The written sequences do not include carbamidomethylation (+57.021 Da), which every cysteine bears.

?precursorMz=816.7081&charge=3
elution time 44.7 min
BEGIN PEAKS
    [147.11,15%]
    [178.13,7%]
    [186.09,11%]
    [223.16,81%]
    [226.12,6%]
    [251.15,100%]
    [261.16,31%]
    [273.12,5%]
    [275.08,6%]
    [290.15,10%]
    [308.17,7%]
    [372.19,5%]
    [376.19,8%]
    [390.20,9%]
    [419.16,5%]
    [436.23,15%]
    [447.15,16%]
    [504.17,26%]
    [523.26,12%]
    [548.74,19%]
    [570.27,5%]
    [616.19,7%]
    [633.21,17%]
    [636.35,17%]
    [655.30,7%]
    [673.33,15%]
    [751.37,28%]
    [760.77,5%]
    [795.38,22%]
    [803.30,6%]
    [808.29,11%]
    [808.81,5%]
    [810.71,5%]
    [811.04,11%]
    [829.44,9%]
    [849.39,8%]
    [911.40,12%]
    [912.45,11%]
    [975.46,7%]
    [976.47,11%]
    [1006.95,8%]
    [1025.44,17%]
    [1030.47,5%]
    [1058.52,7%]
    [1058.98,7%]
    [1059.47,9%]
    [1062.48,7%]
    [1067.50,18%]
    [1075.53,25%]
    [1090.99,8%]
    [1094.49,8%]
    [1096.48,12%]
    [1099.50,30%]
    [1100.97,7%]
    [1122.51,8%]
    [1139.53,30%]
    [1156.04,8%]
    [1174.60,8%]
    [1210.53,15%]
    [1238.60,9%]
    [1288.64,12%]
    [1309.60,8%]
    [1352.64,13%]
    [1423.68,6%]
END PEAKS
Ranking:
  HLGQSLDCNANVYM(+15.99)RPWENK: 0.99
Precursor error: -3.5 ppm
Share of listed intensity explained: 81%
Cleavages seen: 18 of 19
Order taken from the database: P16-W17
Fragment annotation:
ion	m/z
y1	147.11
y2	261.16
y3	390.20
y5	673.33
y6	829.44
y7	976.47
y8	1139.53
y8^2	570.27
y9	1238.60
y10	1352.64
y11	1423.68
y13^2	849.39
y16^2	1006.95
y18^2	1099.50
y19^2	1156.04
b2	251.15
b3	308.17
b4	436.23
b5	523.26
b6	636.35
b7	751.37
b7^2	376.19
b8	911.40
b9	1025.44
b10	1096.48
b10^2	548.74
b11	1210.53
b12	1309.60
b12^2	655.30
b18^2	1094.49
y3-H2O	372.19
y8-CH4SO	1075.53
y8-NH3	1122.51
y9-CH4SO	1174.60
y10-CH4SO	1288.64
y17-NH3^2	1062.48
y18-CH4SO^2	1067.50
y18-NH3^2	1090.99
a2	223.16
prec-CH4SO^3	795.38
prec-H2O^3	810.71
prec-NH3^3	811.04
internal GQ	186.09
internal GQS	273.12
internal CN	275.08

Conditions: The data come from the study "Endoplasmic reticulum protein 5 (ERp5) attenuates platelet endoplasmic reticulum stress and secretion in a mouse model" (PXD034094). Organism of origin: Mus musculus. Conditions of this sample: genotype: wild type; material: platelet releasate; treatment: thrombin 0.5 U/ml; time: 5 min; sex: male. Digestion: trypsin. The spectra come from Q Exactive HF, and fragmentation was by HCD.